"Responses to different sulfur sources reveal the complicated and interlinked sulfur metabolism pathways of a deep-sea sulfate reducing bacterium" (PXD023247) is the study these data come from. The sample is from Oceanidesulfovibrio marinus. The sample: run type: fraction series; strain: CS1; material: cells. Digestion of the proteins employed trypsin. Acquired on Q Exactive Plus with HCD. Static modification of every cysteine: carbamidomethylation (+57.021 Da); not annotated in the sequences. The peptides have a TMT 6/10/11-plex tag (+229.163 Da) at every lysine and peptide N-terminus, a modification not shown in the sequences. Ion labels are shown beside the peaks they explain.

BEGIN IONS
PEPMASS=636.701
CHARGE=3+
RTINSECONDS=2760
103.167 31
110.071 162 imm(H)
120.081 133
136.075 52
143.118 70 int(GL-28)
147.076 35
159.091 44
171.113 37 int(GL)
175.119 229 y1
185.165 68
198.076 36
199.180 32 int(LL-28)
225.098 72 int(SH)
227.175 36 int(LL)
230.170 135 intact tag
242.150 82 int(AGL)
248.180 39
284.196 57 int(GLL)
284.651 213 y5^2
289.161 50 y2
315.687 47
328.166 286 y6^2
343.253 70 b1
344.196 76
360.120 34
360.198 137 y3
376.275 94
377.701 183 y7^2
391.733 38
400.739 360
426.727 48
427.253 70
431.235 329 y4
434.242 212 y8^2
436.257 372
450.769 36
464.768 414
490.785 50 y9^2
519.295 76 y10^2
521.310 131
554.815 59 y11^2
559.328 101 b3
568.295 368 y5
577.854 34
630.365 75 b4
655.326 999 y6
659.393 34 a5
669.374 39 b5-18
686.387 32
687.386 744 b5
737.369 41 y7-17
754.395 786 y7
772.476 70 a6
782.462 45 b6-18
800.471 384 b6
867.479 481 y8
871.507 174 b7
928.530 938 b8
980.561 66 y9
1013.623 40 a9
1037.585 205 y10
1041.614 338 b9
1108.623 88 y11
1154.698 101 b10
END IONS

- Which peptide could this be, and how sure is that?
  ISEAGLAGLLVSHAANR
Estimated confidence: 99%
Close rivals: -

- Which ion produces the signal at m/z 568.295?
  m/z: 568.295 | Ion: y5 | Description: the last 5 residues (HAANR), charge 1+

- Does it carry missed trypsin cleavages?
  Count: 0.